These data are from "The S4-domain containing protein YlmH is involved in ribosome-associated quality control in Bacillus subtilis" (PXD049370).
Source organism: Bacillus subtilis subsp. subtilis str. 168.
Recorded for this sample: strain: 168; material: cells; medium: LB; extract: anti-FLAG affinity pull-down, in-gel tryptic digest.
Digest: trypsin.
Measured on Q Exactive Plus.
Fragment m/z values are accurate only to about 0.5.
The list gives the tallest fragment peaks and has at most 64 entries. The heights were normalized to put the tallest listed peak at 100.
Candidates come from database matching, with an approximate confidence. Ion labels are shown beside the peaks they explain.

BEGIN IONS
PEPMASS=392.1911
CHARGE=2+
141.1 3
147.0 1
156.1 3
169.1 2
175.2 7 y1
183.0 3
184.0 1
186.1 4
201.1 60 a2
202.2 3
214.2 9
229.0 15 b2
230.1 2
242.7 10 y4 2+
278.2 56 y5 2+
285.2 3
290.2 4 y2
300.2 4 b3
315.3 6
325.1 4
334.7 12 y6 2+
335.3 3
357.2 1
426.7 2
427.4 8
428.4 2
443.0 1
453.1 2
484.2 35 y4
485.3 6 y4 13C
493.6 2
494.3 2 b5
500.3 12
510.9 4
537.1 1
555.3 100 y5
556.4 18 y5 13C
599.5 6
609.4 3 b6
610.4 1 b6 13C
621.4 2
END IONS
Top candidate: DIAGHDR
Posterior probability: 99%
Formula: C31H50N12O12 | Calculated monoisotopic mass: 782.3671 Da | Explained intensity: 79% | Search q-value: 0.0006 | Residues the ladder does not order: G4-H5